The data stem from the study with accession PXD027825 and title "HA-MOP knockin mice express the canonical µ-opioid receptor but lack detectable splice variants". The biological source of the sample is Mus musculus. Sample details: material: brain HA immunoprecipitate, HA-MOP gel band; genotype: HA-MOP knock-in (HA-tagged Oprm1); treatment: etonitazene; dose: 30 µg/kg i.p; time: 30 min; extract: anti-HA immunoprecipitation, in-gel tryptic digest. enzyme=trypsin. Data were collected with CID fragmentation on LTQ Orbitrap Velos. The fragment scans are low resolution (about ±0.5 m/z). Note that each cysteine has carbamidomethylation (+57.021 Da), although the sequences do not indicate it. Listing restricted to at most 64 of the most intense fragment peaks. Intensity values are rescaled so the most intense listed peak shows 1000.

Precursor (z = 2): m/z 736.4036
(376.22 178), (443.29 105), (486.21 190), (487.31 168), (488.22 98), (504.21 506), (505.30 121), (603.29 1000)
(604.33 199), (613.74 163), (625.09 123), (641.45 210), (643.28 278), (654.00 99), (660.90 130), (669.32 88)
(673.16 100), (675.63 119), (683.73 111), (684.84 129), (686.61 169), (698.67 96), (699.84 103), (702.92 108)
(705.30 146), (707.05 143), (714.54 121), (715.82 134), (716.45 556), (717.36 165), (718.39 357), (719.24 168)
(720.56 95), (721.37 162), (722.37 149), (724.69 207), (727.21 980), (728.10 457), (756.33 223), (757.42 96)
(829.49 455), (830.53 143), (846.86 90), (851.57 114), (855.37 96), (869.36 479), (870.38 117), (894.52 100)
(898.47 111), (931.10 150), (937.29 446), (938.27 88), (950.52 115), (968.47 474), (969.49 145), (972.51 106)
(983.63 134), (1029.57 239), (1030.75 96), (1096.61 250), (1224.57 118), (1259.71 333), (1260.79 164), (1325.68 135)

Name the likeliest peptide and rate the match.
VLDDGE[+14.0157]LLVQQTK (90%)

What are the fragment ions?
376.22 = y3 | 504.21 = y4 | 603.29 = y5 | 716.45 = y6 | 829.49 = y7 | 972.51 = y8 | 1029.57 = y9 | 1259.71 = y11 | 443.29 = b4 | 643.28 = b6 | 756.33 = b7 | 869.36 = b8 | 968.47 = b9 | 1096.61 = b10 | 1224.57 = b11 | 1325.68 = b12 | 486.21 = y4-H2O | 950.52 = b9-H2O | 727.21 = p-H2O++ | 505.30 = y4 iso1 | 604.33 = y5 iso1 | 717.36 = y6 iso1 | 757.42 = b7 iso1 | 830.53 = y7 iso1 | 870.38 = b8 iso1 | 969.49 = b9 iso1 | 1030.75 = y9 iso1 | 1260.79 = y11 iso1

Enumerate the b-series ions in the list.
b4, b6, b7, b8, b9, b10, b11 and b12.

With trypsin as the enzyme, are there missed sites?
None present.